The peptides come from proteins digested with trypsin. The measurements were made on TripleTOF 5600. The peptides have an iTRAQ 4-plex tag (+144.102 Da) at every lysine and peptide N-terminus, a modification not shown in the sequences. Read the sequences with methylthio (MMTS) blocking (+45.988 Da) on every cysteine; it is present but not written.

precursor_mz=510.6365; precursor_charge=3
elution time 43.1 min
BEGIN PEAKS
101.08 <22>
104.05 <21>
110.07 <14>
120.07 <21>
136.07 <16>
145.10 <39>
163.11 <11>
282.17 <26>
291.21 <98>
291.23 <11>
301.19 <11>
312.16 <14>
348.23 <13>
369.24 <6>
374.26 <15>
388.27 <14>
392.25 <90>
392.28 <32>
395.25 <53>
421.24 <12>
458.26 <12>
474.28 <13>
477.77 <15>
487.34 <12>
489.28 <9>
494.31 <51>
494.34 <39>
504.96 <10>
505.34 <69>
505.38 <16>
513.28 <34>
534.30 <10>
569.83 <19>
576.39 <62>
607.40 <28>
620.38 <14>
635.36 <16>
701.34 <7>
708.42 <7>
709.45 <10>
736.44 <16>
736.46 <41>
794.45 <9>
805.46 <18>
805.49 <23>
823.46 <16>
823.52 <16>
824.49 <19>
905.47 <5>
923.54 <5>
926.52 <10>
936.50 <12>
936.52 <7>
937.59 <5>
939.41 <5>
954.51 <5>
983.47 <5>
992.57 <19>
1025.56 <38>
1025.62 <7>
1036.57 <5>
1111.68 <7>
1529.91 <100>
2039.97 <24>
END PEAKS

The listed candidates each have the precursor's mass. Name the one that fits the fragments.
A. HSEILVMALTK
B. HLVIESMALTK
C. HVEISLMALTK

B. b and y ions that find a matching peak: 8 for A, 14 for B and 8 for C.

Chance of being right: 99%
Identified fragments: 505.34: y3 | 576.39: y4 | 794.45: y6 | 1036.57: y8 | 282.17: b1 | 395.25: b2 | 494.31: b3 | 607.40: b4 | 736.44: b5 | 823.46: b6 | 954.51: b7 | 477.77: b7++ | 1025.56: b8 | 513.28: b8++ | 569.83: b9++ | 374.26: y2-H2O | 487.34: y3-H2O | 905.47: y7-H2O | 805.46: b6-H2O | 936.50: b7-H2O | 926.52: a7 | 504.96: p-NH3+++ | 104.05: immonium M